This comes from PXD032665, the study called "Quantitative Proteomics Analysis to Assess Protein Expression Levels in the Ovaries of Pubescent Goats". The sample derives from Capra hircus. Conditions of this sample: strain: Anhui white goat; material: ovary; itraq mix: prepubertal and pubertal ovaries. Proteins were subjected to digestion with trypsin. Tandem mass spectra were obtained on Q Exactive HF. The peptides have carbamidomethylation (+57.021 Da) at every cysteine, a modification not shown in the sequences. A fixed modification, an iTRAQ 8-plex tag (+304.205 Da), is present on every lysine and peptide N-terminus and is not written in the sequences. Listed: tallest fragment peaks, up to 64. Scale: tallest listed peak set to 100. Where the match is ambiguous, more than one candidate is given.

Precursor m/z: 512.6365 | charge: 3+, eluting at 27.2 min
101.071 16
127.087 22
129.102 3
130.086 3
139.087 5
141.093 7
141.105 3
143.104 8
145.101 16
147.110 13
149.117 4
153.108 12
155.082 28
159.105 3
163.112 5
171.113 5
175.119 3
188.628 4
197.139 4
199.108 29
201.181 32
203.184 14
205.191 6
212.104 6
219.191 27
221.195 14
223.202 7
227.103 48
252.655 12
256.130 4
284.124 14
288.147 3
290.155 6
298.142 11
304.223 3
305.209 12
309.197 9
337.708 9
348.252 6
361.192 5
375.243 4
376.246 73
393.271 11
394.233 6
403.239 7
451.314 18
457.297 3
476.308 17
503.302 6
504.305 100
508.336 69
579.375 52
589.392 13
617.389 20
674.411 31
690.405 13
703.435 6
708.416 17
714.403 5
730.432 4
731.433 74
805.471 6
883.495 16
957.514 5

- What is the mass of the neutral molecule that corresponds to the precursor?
  With 1.00728 as the proton mass, (m/z − 1.00728) × 3 = 1534.888 Da.

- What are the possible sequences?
  AQLGGPEAGK, probability 0.99

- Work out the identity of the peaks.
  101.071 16 Q immonium
127.087 22 internal-GP-CO
129.102 3 n/a
130.086 3 n/a
139.087 5 n/a
141.093 7 n/a
141.105 3 n/a
143.104 8 n/a
145.101 16 n/a
147.110 13 n/a
149.117 4 n/a
153.108 12 n/a
155.082 28 internal-GP
159.105 3 n/a
163.112 5 n/a
171.113 5 internal-LG
175.119 3 n/a
188.628 4 n/a
197.139 4 n/a
199.108 29 internal-PE-CO
201.181 32 n/a
203.184 14 n/a
205.191 6 n/a
212.104 6 internal-GGP
219.191 27 n/a
221.195 14 n/a
223.202 7 n/a
227.103 48 internal-PE
252.655 12 n/a
256.130 4 n/a
284.124 14 internal-GPE
288.147 3 n/a
290.155 6 n/a
298.142 11 n/a
304.223 3 n/a
305.209 12 intact tag
309.197 9 n/a
337.708 9 n/a
348.252 6 a1+
361.192 5 n/a
375.243 4 n/a
376.246 73 b1+
393.271 11 n/a
394.233 6 y5-H2O++
403.239 7 y5++
451.314 18 y1+
457.297 3 n/a
476.308 17 a2+
503.302 6 n/a
504.305 100 b2+
508.336 69 y2+
579.375 52 y3+
589.392 13 a3+
617.389 20 b3+
674.411 31 b4+
690.405 13 y4-H2O+
703.435 6 a5+
708.416 17 y4+
714.403 5 b5-NH3+
730.432 4 n/a
731.433 74 b5+
805.471 6 y5+
883.495 16 n/a
957.514 5 n/a

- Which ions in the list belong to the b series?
  b1, b2, b3, b4 and b5.

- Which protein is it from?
  Heat shock protein beta-1 (A0A8C2S8X3), residues 185 to 194 (not unique: other genes encoding it, 2).